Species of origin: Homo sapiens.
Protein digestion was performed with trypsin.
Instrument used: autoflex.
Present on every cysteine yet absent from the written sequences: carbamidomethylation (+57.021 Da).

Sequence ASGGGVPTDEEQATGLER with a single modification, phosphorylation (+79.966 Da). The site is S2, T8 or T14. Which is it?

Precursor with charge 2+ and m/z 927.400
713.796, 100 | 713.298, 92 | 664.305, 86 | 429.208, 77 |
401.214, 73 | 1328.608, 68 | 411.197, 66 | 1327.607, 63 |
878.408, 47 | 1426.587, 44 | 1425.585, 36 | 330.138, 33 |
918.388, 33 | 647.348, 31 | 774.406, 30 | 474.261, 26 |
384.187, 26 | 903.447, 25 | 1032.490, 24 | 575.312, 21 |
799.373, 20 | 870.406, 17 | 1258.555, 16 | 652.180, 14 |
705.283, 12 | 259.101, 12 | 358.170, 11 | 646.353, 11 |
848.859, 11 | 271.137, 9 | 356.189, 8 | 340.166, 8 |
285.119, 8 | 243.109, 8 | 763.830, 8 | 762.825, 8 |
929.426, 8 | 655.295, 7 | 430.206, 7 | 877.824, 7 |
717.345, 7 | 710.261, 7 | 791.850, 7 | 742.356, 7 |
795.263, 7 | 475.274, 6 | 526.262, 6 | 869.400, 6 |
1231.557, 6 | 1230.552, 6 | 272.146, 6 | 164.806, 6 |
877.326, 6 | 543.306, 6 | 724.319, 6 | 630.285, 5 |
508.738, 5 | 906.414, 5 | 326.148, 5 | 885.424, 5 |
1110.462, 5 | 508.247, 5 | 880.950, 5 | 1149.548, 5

A fit to b6 at 429.208, y12^2 at 713.298 and y12 at 1425.585 is obtained with T8 and not with S2. A fit to y7 at 774.406, y8 at 903.447 and y9 at 1032.490 is obtained with T8 and not with T14. It sits on T8: ASGGGVPT[Phospho]DEEQATGLER.

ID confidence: 99%
Ion assignments: 259.101: int SGGG, 271.137: int GGGV, 330.138: b5, 358.170: int QATG, 401.214: a6, 411.197: b6-H2O, 429.208: b6, 474.261: y4, 508.247: b7-H2O, 526.262: b7, 575.312: y5, 646.353: y6, 652.180: int PT[Phospho]DEE, 664.305: y12-H3PO4^2, 713.298: y12^2, 713.796: y12^2 13C, 724.319: b9-H3PO4, 742.356: y14-H3PO4^2, 762.825: y13^2, 774.406: y7, 799.373: y16-H3PO4^2, 878.408: p-H3PO4^2, 903.447: y8, 918.388: p-H2O^2, 1032.490: y9, 1110.462: b12-H3PO4, 1230.552: y11-H3PO4, 1231.557: y11-H3PO4 13C, 1327.607: y12-H3PO4, 1328.608: y12-H3PO4 13C, 1425.585: y12, 1426.587: y12 13C